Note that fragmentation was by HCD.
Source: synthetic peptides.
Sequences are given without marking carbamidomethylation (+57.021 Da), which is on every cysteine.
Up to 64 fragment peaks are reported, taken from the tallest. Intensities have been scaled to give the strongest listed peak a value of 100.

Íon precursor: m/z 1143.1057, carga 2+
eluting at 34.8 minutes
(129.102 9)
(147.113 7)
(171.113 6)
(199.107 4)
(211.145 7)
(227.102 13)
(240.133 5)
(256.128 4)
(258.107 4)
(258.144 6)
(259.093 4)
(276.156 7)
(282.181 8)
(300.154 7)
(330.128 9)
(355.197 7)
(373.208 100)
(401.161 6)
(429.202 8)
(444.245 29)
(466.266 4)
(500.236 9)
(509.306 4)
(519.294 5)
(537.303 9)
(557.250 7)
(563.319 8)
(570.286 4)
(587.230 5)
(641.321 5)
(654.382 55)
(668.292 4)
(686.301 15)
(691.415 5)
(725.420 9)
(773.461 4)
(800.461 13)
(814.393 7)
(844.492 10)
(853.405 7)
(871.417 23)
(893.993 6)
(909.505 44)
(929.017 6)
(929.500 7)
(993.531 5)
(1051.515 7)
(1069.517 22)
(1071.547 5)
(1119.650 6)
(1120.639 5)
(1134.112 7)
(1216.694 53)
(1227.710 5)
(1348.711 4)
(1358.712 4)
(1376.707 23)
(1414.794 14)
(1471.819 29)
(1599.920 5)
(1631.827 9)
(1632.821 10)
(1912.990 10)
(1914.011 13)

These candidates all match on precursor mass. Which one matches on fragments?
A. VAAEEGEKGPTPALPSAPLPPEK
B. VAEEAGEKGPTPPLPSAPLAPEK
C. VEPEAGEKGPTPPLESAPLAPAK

VAEEAGEKGPTPPLPSAPLAPEK, option B. Ion types: b and y; matched: 17 for A, 26 for B and 1 for C.

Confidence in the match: 0.99
Fragment annotation:
147.113,y(1)
276.156,y(2)
373.208,y(3)
444.245,y(4)
654.382,y(6)
725.420,y(7)
909.505,y(9)
1119.650,y(11)
1216.694,y(12)
1414.794,y(14)
1471.819,y(15)
1599.920,y(16)
800.461,y(16)++
929.017,y(19)++
993.531,y(20)++
171.113,b(2)
300.154,b(3)
429.202,b(4)
500.236,b(5)
686.301,b(7)
814.393,b(8)
871.417,b(9)
1069.517,b(11)
1376.707,b(14)
1631.827,b(17)
1912.990,b(20)
129.102,y(1)-H2O
258.144,y(2)-H2O
355.197,y(3)-H2O
668.292,b(7)-H2O
853.405,b(9)-H2O
1051.515,b(11)-H2O
1348.711,a(14)
1134.112,parent-H2O++
199.107,PT internal
211.145,PL internal
227.102,PE internal
256.128,GPT internal
258.107,EAG internal
259.093,EE internal
282.181,APL internal
330.128,AEE internal
466.266,PLPSA internal
537.303,PSAPLA internal
563.319,PPLPSA internal
1632.821,b(17) isotope